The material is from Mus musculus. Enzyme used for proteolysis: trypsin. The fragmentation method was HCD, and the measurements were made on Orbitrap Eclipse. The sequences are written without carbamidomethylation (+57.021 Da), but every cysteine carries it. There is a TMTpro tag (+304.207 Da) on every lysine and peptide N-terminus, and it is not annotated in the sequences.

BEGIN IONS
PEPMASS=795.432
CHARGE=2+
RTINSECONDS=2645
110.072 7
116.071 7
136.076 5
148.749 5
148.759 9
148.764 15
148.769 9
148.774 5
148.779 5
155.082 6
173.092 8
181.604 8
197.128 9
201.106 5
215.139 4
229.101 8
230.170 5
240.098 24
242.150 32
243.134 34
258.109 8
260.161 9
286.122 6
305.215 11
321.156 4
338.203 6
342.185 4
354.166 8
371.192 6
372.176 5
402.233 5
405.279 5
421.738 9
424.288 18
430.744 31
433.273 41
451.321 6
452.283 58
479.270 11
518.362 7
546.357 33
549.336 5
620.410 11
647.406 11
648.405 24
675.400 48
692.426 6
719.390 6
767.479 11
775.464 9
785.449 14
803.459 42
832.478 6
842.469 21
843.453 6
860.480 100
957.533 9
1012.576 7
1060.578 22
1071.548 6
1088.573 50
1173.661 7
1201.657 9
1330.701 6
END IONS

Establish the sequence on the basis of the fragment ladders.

The precursor at m/z 795.432, charge 2+, has a neutral mass of 1588.849 Da.

In the b series, reading runs from the N-terminus and begins at a proton (1.007):
b1 433.273: +432.266 = Q with the terminal +304.21
b2 546.357: +113.084 = L/I
b3 675.400: +129.043 = E
b4 803.459: +128.059 = Q
b5 860.480: +57.021 = G
b6 957.533: +97.053 = P
b7 1088.573: +131.040 = M
b8 1201.657: +113.084 = L/I
b9 1330.701: +129.044 = E
Subtracting water and the last b ion from MH+: 241.15 = maybe L/I + Q; order not shown

Sequence with mass gaps: QLEQGPMLE[241.15 Da]. I and L are not distinguished.

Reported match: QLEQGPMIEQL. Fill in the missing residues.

241.15 Da is QL, whose residues add up to 241.143.
Whole peptide: calculated 1588.846 Da, measured 1588.849.

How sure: confident, 99%
Identified fragments: 860.480: b5, 1088.573: b7, 675.400: b3, 803.459: b4, 433.273: b1, 243.134: y2-NH3, 546.357: b2, 242.150: y2-H2O, 240.098: int. EQ-H2O, 1060.578: a7, 842.469: b5-H2O, 785.449: b4-H2O, 647.406: a3, 305.215: whole tag, 957.533: b6, 775.464: a4, 1201.657: b8, 260.161: y2, 229.101: int. PM, 258.109: int. EQ, 518.362: a2, 1173.661: a8, 843.453: b5-NH3, 371.192: y3-H2O, 286.122: int. GPM, 1330.701: b9, 155.082: int. GP, 1071.548: b7-NH3, 405.279: a1, 201.106: int. PM-CO, 372.176: y3-NH3, 342.185: int. PMI